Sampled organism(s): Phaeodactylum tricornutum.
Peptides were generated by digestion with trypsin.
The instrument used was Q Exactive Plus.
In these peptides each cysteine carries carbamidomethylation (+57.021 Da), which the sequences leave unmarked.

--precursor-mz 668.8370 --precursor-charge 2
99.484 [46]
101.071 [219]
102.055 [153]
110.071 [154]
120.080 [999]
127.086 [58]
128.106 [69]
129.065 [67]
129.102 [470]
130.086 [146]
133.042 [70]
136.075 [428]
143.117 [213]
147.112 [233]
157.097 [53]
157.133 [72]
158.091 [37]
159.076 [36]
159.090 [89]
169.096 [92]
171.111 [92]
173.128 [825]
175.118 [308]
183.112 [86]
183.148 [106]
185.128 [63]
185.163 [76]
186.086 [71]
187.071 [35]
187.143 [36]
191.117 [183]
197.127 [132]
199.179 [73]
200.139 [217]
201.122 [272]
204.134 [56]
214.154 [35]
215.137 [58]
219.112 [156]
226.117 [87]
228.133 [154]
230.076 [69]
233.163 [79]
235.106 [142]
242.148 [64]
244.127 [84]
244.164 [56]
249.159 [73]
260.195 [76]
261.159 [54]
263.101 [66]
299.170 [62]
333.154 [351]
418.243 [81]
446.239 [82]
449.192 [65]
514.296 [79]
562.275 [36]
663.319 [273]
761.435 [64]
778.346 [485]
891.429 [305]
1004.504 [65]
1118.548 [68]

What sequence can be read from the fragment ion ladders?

Precursor record: m/z 668.8370 | charge 2+ | neutral mass 1335.659 Da.

The y ions, taken from the C-terminus, build up from water plus a proton (19.018):
y1 175.118: +156.100 = R
y3 449.192: +274.074 = tentatively C(+57.02) + N, order unknown
y4 562.275: +113.083 = L/I
y5 663.319: +101.044 = T
y6 778.346: +115.027 = D
y7 891.429: +113.083 = L/I
y8 1004.504: +113.075 = L/I
y9 1118.548: +114.044 = N
Mass difference, last y ion to MH+: 218.12 = tentatively A + F, order unknown

The b-ion series, read from the N-terminus, with a start of 1.007 (one proton):
b2 219.112: +218.105 = tentatively A + F, order unknown
b3 333.154: +114.042 = N
b4 446.239: +113.085 = L/I

What the steps support is {218.105}NLLDTL{274.074}R; they leave the rest open. Each L may be isoleucine.

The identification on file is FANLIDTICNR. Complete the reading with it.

Gap 218.105 -> FA (218.106)
Gap 274.074 -> C[Carbamidomethyl]N (274.074)
The peptide's calculated mass is 1335.661 Da.

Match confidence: almost certain, 99%
Fragment annotation: y1 at 175.118 | y3 at 449.192 | y4 at 562.275 | y5 at 663.319 | y6 at 778.346 | y7 at 891.429 | y8 at 1004.504 | y9 at 1118.548 | b2 at 219.112 | b3 at 333.154 | b4 at 446.239 | y1-NH3 at 158.091 | a2 at 191.117 | a4 at 418.243 | int(ANL) at 299.170 | immonium F at 120.080 | immonium C(cam) at 133.042